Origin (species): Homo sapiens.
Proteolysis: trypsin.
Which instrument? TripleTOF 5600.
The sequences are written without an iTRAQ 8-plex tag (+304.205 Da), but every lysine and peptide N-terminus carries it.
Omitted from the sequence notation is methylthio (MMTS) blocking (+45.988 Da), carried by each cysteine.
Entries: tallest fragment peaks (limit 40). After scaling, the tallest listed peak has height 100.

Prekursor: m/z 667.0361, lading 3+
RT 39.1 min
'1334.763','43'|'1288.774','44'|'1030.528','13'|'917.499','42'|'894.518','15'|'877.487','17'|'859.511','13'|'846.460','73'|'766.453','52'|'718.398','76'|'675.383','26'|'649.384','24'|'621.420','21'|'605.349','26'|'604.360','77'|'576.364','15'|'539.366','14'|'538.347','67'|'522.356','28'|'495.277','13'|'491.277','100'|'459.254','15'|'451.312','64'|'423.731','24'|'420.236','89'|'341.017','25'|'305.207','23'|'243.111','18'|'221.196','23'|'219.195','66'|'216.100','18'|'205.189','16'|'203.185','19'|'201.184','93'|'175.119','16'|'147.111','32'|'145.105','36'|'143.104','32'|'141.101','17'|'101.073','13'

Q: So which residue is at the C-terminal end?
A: K, that is, lysine.

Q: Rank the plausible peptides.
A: DALNQATSQVESK
Match confidence: secure

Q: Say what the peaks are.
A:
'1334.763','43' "n/a"|'1288.774','44' "n/a"|'1030.528','13' "n/a"|'917.499','42' "b6"|'894.518','15' "y5"|'877.487','17' "y5-NH3"|'859.511','13' "n/a"|'846.460','73' "b5"|'766.453','52' "y4"|'718.398','76' "b4"|'675.383','26' "n/a"|'649.384','24' "y3-H2O"|'621.420','21' "n/a"|'605.349','26' "n/a"|'604.360','77' "b3"|'576.364','15' "a3"|'539.366','14' "n/a"|'538.347','67' "y2"|'522.356','28' "n/a"|'495.277','13' "n/a"|'491.277','100' "b2"|'459.254','15' "n/a"|'451.312','64' "y1"|'423.731','24' "n/a"|'420.236','89' "b1"|'341.017','25' "n/a"|'305.207','23' "n/a"|'243.111','18' "n/a"|'221.196','23' "n/a"|'219.195','66' "n/a"|'216.100','18' "n/a"|'205.189','16' "n/a"|'203.185','19' "n/a"|'201.184','93' "n/a"|'175.119','16' "n/a"|'147.111','32' "n/a"|'145.105','36' "n/a"|'143.104','32' "n/a"|'141.101','17' "n/a"|'101.073','13' "n/a"

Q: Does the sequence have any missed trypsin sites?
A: Count: 0.